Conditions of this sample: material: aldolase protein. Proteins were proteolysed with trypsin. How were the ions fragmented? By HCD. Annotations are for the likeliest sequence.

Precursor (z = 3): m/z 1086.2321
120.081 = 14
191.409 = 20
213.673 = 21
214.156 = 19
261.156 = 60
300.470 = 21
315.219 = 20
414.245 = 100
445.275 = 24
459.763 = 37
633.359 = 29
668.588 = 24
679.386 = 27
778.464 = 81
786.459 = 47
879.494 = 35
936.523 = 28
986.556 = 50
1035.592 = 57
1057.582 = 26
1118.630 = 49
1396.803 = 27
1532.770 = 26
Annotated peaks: 414.245 -> b3 | 778.464 -> b7 | 261.156 -> y2 | 1035.592 -> b10 | 986.556 -> y9 | 1118.630 -> b11-H2O | 786.459 -> y7 | 459.763 -> b9-H2O^2 | 879.494 -> b8 | 633.359 -> b12-H2O^2 | 936.523 -> b9 | 1396.803 -> b13 | 679.386 -> b6 | 1057.582 -> y10 | 445.275 -> y4 | 120.081 -> Imm-F
Potential peptides:
1) (cam)-RTVPPAVTGVTFLSGGQSEEEASINLNAINK [uncertain]